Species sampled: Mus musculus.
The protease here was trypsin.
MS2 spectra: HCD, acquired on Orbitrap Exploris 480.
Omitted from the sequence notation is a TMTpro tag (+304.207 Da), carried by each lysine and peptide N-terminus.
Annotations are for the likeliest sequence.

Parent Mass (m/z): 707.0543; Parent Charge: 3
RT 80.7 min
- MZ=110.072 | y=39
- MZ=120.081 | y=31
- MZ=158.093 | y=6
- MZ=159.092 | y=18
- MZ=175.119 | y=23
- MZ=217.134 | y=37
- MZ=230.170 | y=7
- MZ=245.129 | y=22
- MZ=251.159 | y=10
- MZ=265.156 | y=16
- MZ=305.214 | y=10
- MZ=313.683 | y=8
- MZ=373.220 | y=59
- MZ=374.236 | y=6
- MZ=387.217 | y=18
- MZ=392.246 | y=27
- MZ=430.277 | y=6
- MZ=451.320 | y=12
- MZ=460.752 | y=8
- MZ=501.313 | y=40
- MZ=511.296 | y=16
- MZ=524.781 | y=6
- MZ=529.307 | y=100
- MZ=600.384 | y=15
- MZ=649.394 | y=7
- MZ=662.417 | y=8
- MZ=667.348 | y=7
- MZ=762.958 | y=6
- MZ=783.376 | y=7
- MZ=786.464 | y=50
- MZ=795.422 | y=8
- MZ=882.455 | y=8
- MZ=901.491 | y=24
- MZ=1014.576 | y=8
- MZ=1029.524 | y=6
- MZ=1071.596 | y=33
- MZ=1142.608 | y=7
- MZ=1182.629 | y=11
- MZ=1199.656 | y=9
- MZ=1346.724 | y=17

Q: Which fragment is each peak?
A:
* 110.072 = H immonium
* 120.081 = F immonium
* 158.093 = y1-NH3
* 159.092 = W immonium
* 175.119 = y1
* 217.134 = PF-CO internal
* 245.129 = PF internal
* 251.159 = y5(2+)
* 265.156 = b2(2+)
* 305.214 = tag ion
* 313.683 = b3(2+)
* 387.217 = b4(2+)
* 392.246 = b1
* 430.277 = y4
* 460.752 = b5(2+)
* 501.313 = y5
* 511.296 = b2-H2O
* 524.781 = b6(2+)
* 529.307 = b2
* 600.384 = y6
* 667.348 = b9(2+)
* 786.464 = y7
* 901.491 = y8
* 1014.576 = y9
* 1071.596 = y10
* 1182.629 = y11-NH3
* 1199.656 = y11
* 1346.724 = y12

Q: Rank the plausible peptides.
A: SHPFFQGLDWVALAAR - 0.99

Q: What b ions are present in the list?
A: b1, b2, b3, b4, b5, b6 and b9.

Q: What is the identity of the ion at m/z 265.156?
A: The ion b2(2+) gives the peak at m/z 265.156; it corresponds to the first 2 residues (SH), charge 2+.

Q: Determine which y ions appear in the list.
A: y1, y4, y5, y6, y7, y8, y9, y10, y11 and y12.

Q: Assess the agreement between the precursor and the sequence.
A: The theoretical m/z is 707.0518, which gives an error of +3.6 ppm.